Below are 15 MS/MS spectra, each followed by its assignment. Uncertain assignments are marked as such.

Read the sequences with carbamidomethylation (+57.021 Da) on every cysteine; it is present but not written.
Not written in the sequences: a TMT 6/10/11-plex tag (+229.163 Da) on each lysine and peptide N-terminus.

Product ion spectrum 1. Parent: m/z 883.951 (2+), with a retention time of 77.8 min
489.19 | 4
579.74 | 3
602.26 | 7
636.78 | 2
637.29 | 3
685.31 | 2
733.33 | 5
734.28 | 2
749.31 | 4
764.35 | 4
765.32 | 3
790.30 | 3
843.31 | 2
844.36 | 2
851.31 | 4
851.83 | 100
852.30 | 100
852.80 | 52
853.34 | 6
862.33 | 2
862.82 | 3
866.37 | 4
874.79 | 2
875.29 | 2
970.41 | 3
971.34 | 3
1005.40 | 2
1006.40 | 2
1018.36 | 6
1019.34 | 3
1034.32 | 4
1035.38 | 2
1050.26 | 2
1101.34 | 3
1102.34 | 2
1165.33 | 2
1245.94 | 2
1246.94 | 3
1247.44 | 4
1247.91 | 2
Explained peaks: 489.19 (b2) | 602.26 (b3) | 749.31 (b4) | 790.30 (y7) | 1018.36 (y9) | 1019.34 (y9 isotope)
Rank 1: CVLM(+15.99)PMPSLGFNR [possible, 55%]; CVLMPM(+15.99)PSLGFNR [unlikely, 35%]
Same sequence; the site is what is uncertain.
Neutral mass: 1765.887 Da

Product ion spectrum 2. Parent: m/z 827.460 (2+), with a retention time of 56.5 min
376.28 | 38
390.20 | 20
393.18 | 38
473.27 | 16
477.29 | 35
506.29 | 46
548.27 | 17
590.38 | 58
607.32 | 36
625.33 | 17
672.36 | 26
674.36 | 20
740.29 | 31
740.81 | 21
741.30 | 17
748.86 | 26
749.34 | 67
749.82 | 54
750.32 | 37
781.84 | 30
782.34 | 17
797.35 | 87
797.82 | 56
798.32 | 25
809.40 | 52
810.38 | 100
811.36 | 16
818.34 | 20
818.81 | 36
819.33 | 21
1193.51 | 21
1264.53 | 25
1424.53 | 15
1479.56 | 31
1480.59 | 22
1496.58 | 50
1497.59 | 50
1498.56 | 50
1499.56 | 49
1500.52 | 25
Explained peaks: 390.20 (b1) | 548.27 (b3) | 818.81 (parent-H2O²⁺) | 819.33 (parent-NH3²⁺) | 1193.51 (y8) | 1264.53 (y9) | 1479.56 (b9) | 1480.59 (b9 isotope)
Rank 1: CASLQKFGER [possible, 45%]; CASIQKFGER [possible, 45%]
The sequence fits with Ile and with Leu.
Neutral mass: 1652.905 Da

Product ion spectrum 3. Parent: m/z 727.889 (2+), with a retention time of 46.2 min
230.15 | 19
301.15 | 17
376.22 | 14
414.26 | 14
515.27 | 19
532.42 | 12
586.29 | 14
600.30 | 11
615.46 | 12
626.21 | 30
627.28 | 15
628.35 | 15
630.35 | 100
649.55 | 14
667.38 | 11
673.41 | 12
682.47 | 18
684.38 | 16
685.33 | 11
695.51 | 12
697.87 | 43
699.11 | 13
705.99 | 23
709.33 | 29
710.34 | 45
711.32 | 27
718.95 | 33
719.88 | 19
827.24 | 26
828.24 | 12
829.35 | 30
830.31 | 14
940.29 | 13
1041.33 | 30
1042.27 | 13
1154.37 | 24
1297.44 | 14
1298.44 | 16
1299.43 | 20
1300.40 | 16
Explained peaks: 301.15 (b1) | 414.26 (b2) | 515.27 (b3) | 532.42 (b8²⁺) | 600.30 (a4) | 626.21 (y5) | 627.28 (y5 isotope) | 628.35 (b4) | 718.95 (parent-H2O²⁺) | 827.24 (y7) | 828.24 (y7 isotope) | 829.35 (b6) | 830.31 (b6 isotope) | 940.29 (y8) | 1041.33 (y9) | 1042.27 (y9 isotope) | 1154.37 (y10)
Rank 1: ALTISNPHGCR [confident, 99%]
Explained intensity: 39%
Neutral mass: 1453.763 Da
Order not shown by the fragments: S5-N6, P7-H8, G9-R11

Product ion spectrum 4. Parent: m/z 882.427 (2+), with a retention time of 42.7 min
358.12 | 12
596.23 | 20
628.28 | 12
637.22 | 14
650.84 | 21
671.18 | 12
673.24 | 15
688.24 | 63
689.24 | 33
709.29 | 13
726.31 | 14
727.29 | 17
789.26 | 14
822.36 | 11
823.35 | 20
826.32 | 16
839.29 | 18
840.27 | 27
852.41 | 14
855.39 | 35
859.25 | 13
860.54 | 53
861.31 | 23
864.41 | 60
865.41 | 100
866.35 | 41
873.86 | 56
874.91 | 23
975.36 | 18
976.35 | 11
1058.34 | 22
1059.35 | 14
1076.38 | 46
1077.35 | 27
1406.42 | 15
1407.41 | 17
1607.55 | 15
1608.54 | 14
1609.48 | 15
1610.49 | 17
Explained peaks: 358.12 (b1) | 671.18 (y7-NH3) | 673.24 (b4) | 688.24 (y7) | 689.24 (y7 isotope) | 789.26 (y8) | 859.25 (y9-NH3) | 975.36 (b7) | 976.35 (b7 isotope) | 1058.34 (b8-H2O) | 1059.35 (b8-H2O isotope) | 1076.38 (b8) | 1077.35 (b8 isotope) | 1406.42 (y14)
Rank 1: QNSNSQSTPGSSGQR [probable, 90%]
Explained intensity: 31%
Neutral mass: 1762.839 Da
Order not shown by the fragments: N2-N4, S5-S7, P9-R15

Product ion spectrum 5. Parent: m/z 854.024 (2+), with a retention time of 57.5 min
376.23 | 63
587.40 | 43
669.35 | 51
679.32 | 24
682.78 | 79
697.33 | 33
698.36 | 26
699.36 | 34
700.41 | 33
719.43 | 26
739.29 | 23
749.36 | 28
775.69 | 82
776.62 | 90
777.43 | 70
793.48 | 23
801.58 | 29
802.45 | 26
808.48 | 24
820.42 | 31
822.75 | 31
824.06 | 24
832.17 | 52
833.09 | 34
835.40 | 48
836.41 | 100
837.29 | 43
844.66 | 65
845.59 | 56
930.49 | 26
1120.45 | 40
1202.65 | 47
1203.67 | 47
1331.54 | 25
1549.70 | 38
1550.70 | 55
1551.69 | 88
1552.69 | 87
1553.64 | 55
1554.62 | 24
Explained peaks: 376.23 (y1) | 587.40 (b1) | 777.43 (y4) | 801.58 (b3) | 844.66 (parent-H2O²⁺) | 930.49 (b4) | 1120.45 (y7) | 1331.54 (b7)
Rank 1: KLTECQLK [confident, 98%]
Explained intensity: 20%
Neutral mass: 1706.033 Da
Order not shown by the fragments: L2-T3, C5-L7

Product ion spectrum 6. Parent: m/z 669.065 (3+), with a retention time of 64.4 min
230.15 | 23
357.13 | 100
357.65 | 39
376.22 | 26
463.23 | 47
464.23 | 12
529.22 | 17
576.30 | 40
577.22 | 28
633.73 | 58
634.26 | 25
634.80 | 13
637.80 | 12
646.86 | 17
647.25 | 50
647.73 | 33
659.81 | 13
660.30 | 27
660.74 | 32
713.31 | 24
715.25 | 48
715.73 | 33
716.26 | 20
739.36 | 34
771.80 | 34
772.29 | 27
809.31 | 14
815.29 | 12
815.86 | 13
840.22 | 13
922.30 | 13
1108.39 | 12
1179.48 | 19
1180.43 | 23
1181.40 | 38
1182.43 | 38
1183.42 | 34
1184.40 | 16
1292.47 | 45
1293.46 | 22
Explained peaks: 357.13 (b4²⁺) | 376.22 (y1) | 463.23 (y2) | 464.23 (y2 isotope) | 576.30 (y3) | 633.73 (b10²⁺) | 637.80 (y10-H2O²⁺) | 647.25 (y10²⁺) | 713.31 (b4) | 715.25 (b11²⁺) | 739.36 (y4) | 771.80 (b12²⁺) | 815.86 (b13²⁺)
Rank 1: VRLDPQSGALYISK [probable, 90%]
Explained intensity: 43%
Neutral mass: 2004.173 Da
Order not shown by the fragments: V1-D4, P5-L10

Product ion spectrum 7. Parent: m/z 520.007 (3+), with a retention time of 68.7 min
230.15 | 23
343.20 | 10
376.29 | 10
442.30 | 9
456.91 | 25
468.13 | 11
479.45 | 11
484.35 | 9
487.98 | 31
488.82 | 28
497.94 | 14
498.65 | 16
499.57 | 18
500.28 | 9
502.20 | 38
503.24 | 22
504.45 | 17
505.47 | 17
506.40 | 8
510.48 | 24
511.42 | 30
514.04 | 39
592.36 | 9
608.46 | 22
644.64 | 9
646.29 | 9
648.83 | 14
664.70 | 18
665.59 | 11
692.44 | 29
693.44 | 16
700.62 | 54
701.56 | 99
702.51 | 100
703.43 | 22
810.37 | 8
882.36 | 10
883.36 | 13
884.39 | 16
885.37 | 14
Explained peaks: 343.20 (b1) | 442.30 (b2) | 456.91 (b4²⁺) | 502.20 (y7²⁺) | 514.04 (parent-H2O³⁺) | 592.36 (b7²⁺) | 608.46 (y9²⁺) | 646.29 (y6) | 648.83 (b8²⁺) | 692.44 (b9²⁺)
Rank 1: IVIKPSSLSR [confident, 99%]
Explained intensity: 23%
Neutral mass: 1556.999 Da
Order not shown by the fragments: P5-S7

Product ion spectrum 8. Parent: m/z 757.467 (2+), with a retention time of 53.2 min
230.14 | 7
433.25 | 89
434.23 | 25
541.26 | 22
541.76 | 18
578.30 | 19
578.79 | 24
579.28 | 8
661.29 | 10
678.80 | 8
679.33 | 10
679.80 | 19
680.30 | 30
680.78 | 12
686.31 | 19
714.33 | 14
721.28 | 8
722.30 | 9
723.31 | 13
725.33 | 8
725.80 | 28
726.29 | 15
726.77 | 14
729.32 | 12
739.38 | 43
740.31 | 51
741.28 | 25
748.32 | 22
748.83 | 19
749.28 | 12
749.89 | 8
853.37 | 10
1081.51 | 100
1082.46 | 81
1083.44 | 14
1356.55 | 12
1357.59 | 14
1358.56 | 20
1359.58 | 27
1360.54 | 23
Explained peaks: 433.25 (y2) | 434.23 (y2 isotope) | 578.79 (y6²⁺) | 661.29 (y4) | 748.32 (parent-H2O²⁺) | 853.37 (b3) | 1081.51 (b5) | 1082.46 (b5 isotope)
Rank 1: EHKLDGK [likely, 80%]; none of these [unlikely, 20%]
Neutral mass: 1512.919 Da

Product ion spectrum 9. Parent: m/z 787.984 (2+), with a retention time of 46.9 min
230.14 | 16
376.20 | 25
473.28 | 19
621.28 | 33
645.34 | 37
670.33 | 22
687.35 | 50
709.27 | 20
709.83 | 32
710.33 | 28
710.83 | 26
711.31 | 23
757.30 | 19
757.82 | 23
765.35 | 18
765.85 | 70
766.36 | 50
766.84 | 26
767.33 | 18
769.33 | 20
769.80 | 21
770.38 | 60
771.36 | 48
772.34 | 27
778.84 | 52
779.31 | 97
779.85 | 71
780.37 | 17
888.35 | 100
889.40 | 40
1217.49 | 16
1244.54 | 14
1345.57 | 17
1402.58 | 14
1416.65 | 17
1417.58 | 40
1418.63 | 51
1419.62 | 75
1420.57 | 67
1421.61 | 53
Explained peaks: 376.20 (y1) | 621.28 (y4) | 670.33 (b4-NH3) | 687.35 (b4) | 766.36 (b5-H2O) | 779.31 (parent-H2O²⁺) | 779.85 (parent-NH3²⁺) | 888.35 (y7) | 889.40 (y7 isotope) | 1244.54 (y10)
Rank 1: TISRPAVGSTK [probable, 90%]
Explained intensity: 34%
Neutral mass: 1573.953 Da
Order not shown by the fragments: I2-R4, P5-V7, G8-T10

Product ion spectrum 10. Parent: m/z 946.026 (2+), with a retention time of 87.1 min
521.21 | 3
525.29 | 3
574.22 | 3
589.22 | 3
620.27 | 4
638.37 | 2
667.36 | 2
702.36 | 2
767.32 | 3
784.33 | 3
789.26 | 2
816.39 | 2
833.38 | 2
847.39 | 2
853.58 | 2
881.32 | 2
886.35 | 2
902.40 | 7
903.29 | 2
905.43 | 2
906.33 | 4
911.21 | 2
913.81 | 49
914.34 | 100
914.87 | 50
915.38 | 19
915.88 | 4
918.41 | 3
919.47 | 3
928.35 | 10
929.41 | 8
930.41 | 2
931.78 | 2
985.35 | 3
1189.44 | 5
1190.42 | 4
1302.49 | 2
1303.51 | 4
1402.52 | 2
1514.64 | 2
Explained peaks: 574.22 (y4) | 589.22 (b3) | 702.36 (b4) | 767.32 (y6-NH3) | 784.33 (y6) | 881.32 (y7-NH3) | 906.33 (b6) | 985.35 (y8) | 1189.44 (y10) | 1190.42 (y10 isotope) | 1302.49 (y11)
Rank 1: M(+15.99)IVLGFSNPINWVR [probable, 90%]
Explained intensity: 10%
Neutral mass: 1890.037 Da
Order not shown by the fragments: M1-V3, G5-F6, S7-N8, P9-I10, N11-R14

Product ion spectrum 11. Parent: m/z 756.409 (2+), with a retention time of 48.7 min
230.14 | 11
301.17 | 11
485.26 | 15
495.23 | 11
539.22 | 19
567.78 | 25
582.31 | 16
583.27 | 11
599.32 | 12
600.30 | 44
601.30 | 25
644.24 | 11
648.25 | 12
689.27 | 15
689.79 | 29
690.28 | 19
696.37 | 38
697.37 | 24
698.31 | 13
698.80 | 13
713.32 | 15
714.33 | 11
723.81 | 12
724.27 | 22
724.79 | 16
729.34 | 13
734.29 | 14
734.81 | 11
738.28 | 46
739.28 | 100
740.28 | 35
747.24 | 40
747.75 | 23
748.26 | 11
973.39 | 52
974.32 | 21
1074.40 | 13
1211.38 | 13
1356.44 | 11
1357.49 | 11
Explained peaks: 301.17 (b1) | 539.22 (b3) | 690.28 (y7) | 747.24 (parent-H2O²⁺) | 973.39 (y10) | 974.32 (y10 isotope) | 1074.40 (y11) | 1211.38 (y12)
Rank 1: AHTPSVAASSQAR [probable, 90%]
Explained intensity: 22%
Neutral mass: 1510.803 Da
Order not shown by the fragments: P4-V6, A7-R13

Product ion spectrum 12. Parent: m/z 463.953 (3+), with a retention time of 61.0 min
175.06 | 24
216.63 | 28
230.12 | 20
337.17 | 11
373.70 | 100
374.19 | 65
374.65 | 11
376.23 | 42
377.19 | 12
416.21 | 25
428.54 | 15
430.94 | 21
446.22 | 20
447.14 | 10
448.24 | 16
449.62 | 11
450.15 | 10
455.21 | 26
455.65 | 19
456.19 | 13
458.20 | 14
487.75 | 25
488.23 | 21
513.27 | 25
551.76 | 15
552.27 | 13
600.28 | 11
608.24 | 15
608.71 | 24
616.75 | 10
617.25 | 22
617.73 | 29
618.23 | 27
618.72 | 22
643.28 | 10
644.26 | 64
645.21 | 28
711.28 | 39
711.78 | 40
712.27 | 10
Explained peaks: 175.06 (y1) | 373.70 (y6²⁺) | 430.94 (b4²⁺) | 458.20 (parent-H2O³⁺) | 551.76 (b6²⁺) | 608.71 (b7²⁺) | 644.26 (b2) | 645.21 (b2 isotope)
Rank 1: GKSEELLR [probable, 90%]
Explained intensity: 30%
Neutral mass: 1388.837 Da
Order not shown by the fragments: G1-K2, S3-E4, E5-L6

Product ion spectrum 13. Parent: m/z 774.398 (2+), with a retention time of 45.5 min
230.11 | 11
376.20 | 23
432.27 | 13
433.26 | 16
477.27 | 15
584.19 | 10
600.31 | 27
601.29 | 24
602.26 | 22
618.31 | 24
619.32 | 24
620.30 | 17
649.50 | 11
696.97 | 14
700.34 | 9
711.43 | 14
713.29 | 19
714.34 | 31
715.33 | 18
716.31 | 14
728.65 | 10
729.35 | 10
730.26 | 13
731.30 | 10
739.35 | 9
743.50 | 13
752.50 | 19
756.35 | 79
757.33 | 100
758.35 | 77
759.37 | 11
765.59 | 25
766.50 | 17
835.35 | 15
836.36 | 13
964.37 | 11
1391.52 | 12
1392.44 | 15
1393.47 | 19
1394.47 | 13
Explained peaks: 376.20 (y1) | 477.27 (y2) | 584.19 (b3) | 713.29 (b4) | 765.59 (parent-H2O²⁺) | 835.35 (y5) | 964.37 (y6)
Rank 1: CGHETQETK [probable, 90%]
Explained intensity: 14%
Neutral mass: 1546.781 Da
Order not shown by the fragments: C1-H3, T5-E7

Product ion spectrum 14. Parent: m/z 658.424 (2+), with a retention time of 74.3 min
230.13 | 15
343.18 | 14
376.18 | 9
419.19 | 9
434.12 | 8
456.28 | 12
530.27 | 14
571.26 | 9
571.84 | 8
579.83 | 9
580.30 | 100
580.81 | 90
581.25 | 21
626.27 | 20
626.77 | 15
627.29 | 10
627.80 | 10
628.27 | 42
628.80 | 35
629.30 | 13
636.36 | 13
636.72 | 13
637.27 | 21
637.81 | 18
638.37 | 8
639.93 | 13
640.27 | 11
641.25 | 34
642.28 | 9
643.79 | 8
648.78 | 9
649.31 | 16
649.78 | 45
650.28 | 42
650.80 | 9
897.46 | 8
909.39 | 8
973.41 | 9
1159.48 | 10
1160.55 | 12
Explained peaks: 343.18 (b1) | 419.19 (y3) | 456.28 (b2) | 649.78 (parent-H2O²⁺) | 650.28 (parent-NH3²⁺) | 897.46 (b6) | 973.41 (y8)
Rank 1: IILTARPFR [probable, 90%]
Explained intensity: 18%
Neutral mass: 1314.833 Da
Order not shown by the fragments: L3-R6, P7-R9

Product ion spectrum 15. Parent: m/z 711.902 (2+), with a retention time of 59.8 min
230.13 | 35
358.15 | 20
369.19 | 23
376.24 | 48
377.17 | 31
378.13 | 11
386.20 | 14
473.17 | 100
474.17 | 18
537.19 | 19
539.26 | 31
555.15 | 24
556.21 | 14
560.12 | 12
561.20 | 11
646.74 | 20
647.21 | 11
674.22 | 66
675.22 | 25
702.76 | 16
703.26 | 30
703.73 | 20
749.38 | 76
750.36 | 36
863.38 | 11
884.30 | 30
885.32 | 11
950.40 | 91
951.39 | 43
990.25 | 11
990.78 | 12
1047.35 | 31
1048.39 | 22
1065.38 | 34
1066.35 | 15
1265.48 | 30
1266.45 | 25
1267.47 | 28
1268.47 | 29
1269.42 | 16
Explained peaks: 358.15 (b1) | 376.24 (y1) | 473.17 (b2) | 474.17 (b2 isotope) | 539.26 (y2) | 560.12 (b3) | 674.22 (b4) | 675.22 (b4 isotope) | 702.76 (parent-H2O²⁺) | 749.38 (y4) | 750.36 (y4 isotope) | 863.38 (y5) | 884.30 (b6) | 885.32 (b6 isotope) | 950.40 (y6) | 951.39 (y6 isotope) | 1047.35 (b7) | 1048.39 (b7 isotope) | 1065.38 (y7) | 1066.35 (y7 isotope)
Rank 1: QDSNPLYK [confident, 99%]
Explained intensity: 64%
Neutral mass: 1421.789 Da
Order not shown by the fragments: P5-L6

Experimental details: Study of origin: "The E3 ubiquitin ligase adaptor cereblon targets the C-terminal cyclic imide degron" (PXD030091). The study's record names Homo sapiens and Bos taurus. Experimental condition: strain: MM.1S; material: cells. Digestion was done with trypsin. Acquired on Orbitrap Fusion Lumos with CID. Fragment tolerance: 0.5 m/z.